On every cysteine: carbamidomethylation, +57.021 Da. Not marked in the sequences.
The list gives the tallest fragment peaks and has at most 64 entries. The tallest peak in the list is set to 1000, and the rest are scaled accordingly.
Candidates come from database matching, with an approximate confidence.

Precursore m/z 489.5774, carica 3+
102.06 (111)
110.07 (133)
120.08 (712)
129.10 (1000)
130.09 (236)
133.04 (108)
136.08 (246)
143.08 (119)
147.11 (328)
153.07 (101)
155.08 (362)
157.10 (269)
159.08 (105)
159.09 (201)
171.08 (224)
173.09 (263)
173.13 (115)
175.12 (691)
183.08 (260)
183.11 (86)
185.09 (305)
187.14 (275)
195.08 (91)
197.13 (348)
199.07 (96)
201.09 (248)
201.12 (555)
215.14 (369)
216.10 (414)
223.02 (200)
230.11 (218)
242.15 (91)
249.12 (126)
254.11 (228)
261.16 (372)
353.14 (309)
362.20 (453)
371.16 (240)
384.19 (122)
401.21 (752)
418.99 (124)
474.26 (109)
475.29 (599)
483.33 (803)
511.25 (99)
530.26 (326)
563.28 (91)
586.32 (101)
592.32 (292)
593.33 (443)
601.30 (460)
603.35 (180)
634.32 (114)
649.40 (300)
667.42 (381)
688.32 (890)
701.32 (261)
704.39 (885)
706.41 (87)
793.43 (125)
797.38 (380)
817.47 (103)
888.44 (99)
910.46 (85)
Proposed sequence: EASTCTLTQLTNK
Probability correct: 0.99
Modifications: only the fixed ones
Chemical formula: C59H103N17O24S
Monoisotopic mass: 1465.7083 Da
Error: +1.4 ppm
Explained intensity: 29%
Bond coverage: 8 of 12
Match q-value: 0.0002
Taxon: Verticillium dahliae
Observed mass: 1465.710 Da
Peak identities: a1 at 102.06, y1-18 at 129.10, y1-17 at 130.09, imm. C(cam) at 133.04, y1 at 147.11, a2 at 173.09, b2-18 at 183.08, b2 at 201.09, y2 at 261.16, y3 at 362.20, b4-18 at 371.16, y4 at 475.29, y5-17 at 586.32, y5 at 603.35, y6 at 704.39, y7 at 817.47

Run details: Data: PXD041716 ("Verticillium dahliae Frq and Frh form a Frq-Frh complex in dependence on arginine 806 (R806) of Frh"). Species of origin: Verticillium dahliae JR2. Sample details: strain: JR2; material: mycelium; medium: simulated xylem medium; time: 2 days; extract: GFP pull-down eluate. The proteins were cleaved with trypsin. Mass spectrometer: Q Exactive HF. Multiply charged fragments may be listed at their singly charged m/z, since the data were charge-deconvoluted.